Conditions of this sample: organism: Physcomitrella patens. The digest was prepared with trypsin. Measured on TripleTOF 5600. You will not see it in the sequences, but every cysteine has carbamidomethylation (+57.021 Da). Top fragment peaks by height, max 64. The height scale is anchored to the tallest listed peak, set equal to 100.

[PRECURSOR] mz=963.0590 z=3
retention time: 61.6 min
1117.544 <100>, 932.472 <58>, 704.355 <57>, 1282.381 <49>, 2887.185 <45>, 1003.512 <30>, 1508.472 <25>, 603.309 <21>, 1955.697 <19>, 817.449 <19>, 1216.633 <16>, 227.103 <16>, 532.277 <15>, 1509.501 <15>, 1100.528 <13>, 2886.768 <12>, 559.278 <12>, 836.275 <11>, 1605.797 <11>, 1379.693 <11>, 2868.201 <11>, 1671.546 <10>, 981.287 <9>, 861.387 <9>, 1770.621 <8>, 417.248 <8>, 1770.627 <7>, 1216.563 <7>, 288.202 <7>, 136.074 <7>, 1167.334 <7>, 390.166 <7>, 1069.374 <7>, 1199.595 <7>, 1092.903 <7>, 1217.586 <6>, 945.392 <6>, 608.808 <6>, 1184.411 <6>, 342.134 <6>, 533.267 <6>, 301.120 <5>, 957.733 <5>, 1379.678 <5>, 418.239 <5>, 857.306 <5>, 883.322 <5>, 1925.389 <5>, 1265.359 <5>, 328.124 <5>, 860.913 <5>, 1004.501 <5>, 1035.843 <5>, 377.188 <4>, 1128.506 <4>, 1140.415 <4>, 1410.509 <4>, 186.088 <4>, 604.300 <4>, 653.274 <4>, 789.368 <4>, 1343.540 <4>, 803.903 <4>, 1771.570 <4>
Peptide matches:
- GGSGS[+79.9663]PNNDDGEDPEYVNADITADELR	80%
- GGS[+79.9663]GSPNNDDGEDPEYVNADITADELR	15%
Positional isomers that this scan does not fully resolve.
Annotated peaks, taking the likeliest candidate: 136.074 = immonium Y; 186.088 = int(NA); 227.103 = int(PE); 288.202 = y2; 328.124 = b5-H3PO4; 390.166 = int(PEY); 417.248 = y3; 532.277 = y4; 559.278 = y10++; 603.309 = y5; 608.808 = y11++; 653.274 = b8-H3PO4; 704.355 = y6; 817.449 = y7; 860.913 = y15++; 883.322 = b10-H3PO4; 932.472 = y8; 981.287 = b10; 1003.512 = y9; 1069.374 = b12-H3PO4; 1100.528 = y10-NH3; 1117.544 = y10; 1184.411 = b13-H3PO4; 1199.595 = y11-NH3; 1216.633 = y11; 1265.359 = b13-NH3; 1282.381 = b13; 1343.540 = y24++; 1379.678 = y12; 1410.509 = b15-H3PO4; 1508.472 = b15; 1605.797 = y14; 1671.546 = b16; 1770.621 = b17; 1955.697 = b19